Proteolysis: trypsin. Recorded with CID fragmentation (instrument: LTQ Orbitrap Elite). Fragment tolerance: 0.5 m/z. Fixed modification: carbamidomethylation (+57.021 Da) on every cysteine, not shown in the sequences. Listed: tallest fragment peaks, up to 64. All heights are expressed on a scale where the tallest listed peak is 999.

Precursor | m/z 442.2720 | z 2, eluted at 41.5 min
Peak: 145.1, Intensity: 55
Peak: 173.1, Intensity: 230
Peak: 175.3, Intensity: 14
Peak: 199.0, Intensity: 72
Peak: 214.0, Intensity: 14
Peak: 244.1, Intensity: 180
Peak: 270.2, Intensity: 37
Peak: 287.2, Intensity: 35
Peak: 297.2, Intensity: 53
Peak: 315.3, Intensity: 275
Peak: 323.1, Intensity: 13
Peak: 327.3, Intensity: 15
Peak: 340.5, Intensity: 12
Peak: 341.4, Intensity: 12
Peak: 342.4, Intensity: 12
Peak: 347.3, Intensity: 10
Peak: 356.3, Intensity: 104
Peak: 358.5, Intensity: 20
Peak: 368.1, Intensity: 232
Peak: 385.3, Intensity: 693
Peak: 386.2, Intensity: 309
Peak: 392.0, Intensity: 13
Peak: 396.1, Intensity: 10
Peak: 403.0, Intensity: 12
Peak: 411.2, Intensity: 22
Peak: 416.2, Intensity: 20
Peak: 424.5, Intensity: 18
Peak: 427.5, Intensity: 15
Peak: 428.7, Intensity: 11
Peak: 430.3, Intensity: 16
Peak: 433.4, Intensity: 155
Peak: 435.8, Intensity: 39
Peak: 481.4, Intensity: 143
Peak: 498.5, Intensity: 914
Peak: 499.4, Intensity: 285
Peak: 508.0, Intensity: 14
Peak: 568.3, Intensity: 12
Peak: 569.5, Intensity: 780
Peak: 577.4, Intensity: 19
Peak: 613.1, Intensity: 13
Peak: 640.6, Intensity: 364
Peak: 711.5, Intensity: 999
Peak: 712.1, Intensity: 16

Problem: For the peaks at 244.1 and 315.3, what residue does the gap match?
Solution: Delta = 71.2; match: alanine (A) (residue mass 71.0).

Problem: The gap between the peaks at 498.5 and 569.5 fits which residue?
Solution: The spacing comes out at 71.0. That corresponds to alanine (A), residue mass 71.0.

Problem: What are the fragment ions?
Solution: 385.3: y_3; 498.5: y_4; 569.5: y_5; 640.6: y_6; 711.5: y_7; 356.3: y_7^2; 173.1: b_2; 244.1: b_3; 315.3: b_4; 270.2: y_2-H2O; 297.2: b_4-H2O; 145.1: a_2; 287.2: a_4; 368.1: b_5-H2O or y_3-NH3; 481.4: b_6-H2O or y_4-NH3; 433.4: prec-H2O^2

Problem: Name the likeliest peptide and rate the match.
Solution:
1. TAAAALPLR - 0.99